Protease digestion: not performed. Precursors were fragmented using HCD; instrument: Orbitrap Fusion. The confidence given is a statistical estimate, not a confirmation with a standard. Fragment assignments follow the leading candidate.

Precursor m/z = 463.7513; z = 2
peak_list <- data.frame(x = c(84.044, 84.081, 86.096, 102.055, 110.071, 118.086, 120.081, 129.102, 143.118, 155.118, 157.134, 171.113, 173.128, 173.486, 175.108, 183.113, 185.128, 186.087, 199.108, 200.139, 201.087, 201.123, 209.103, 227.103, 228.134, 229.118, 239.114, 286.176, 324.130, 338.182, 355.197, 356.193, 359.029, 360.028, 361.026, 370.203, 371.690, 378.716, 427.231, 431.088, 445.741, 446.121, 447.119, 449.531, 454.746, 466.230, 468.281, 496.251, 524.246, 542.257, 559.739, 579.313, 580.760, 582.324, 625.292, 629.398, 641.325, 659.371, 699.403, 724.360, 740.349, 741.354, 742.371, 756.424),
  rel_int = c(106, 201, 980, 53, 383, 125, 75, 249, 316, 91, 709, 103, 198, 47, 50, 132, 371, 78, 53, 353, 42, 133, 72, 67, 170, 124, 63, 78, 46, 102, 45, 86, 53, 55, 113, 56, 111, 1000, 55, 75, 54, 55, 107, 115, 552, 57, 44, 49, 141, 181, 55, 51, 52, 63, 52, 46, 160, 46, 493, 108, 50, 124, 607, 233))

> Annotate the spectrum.
L/I immonium 86.096; H immonium 110.071; y1 118.086; a2 157.134; b2 185.128; y2-H2O 201.123; int AH 209.103; int HT 239.114; b3 286.176; int DAH 324.130; y3-H2O 338.182; y3 356.193; y7 2+ 371.690; y4 427.231; p-H2O 2+ 454.746; y5-H2O 524.246; y5 542.257; y6 641.325; y7-H2O 724.360; y7 742.371

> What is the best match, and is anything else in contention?
ALTVDAHTV
Est. probability: 99%

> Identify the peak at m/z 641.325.
For m/z 641.325, the assignment is y6: the last 6 residues (VDAHTV), charge 1+.

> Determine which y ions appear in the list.
y1, y3, y4, y5, y6 and y7.

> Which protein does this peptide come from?
Pecanex-like protein 3 (PCNX3, Q9H6A9), residues 1157 to 1165.